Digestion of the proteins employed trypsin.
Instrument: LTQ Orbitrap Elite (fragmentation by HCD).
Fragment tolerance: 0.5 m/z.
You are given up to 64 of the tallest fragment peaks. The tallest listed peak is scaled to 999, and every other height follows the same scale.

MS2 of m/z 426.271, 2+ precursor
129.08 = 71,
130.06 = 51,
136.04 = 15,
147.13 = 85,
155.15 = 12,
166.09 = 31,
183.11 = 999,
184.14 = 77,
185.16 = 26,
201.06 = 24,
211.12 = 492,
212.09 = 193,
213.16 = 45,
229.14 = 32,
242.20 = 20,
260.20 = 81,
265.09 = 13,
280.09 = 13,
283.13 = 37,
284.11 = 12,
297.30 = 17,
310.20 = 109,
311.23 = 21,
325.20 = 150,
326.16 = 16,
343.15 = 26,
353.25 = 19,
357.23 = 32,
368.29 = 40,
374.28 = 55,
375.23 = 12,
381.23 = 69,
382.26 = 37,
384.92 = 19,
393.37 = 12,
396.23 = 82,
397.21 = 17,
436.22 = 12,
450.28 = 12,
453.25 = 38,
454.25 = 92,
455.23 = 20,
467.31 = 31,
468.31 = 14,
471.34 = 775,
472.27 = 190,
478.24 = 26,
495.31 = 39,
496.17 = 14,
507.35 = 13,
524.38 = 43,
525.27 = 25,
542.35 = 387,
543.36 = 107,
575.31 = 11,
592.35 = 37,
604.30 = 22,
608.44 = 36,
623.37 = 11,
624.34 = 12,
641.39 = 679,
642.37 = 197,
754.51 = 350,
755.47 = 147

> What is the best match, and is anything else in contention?
1. PLVAPNLK (0.99)

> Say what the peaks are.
[(183.11, "a2"), (471.34, "y4"), (641.39, "y6"), (211.12, "b2"), (542.35, "y5"), (754.51, "y7"), (642.37, "y6 13C"), (472.27, "y4 13C"), (755.47, "y7 13C"), (310.20, "b3"), (543.36, "y5 13C"), (454.25, "y4-NH3"), (147.13, "y1"), (260.20, "y2"), (129.08, "y1-H2O"), (381.23, "b4"), (374.28, "y3"), (524.38, "y5-H2O"), (453.25, "y4-H2O"), (592.35, "b6"), (357.23, "y3-NH3"), (478.24, "b5"), (455.23, "y4-NH3 13C"), (375.23, "y3 13C")]

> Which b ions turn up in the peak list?
b2, b3, b4, b5 and b6.

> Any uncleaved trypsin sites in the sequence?
No, none.